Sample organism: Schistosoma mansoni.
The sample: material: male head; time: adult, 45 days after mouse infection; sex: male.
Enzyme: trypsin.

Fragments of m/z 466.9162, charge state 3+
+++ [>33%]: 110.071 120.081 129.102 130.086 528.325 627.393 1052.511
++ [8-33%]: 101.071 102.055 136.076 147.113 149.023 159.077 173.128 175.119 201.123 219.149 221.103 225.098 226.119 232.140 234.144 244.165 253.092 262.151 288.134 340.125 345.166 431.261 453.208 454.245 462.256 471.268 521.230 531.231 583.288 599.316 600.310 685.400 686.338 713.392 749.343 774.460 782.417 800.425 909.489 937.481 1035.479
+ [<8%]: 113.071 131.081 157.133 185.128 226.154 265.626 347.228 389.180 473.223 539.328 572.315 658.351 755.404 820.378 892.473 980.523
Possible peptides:
  KRADELSHDLSK [99%]
Formula: C58H99N19O21; Precursor error: +0.3 ppm; Matched intensity: 49%; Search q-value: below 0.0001; From protein: LTD domain-containing protein (A0A5K4FFR4); Protein positions: 316-327; Organism: Schistosoma mansoni
Ion assignments: 102.055 imm(E), 110.071 imm(H), 129.102 y1-H2O, 130.086 y1-NH3, 147.113 y1, 234.144 y2, 340.125 internal SHD, 347.228 y3, 453.208 internal LSHD, 462.256 y4, 471.268 b4, 572.315 a5, 583.288 b5-NH3, 599.316 y5, 600.310 b5, 685.400 a6, 713.392 b6, 782.417 b7-H2O, 800.425 b7, 909.489 a8, 937.481 b8, 1035.479 b9-NH3, 1052.511 b9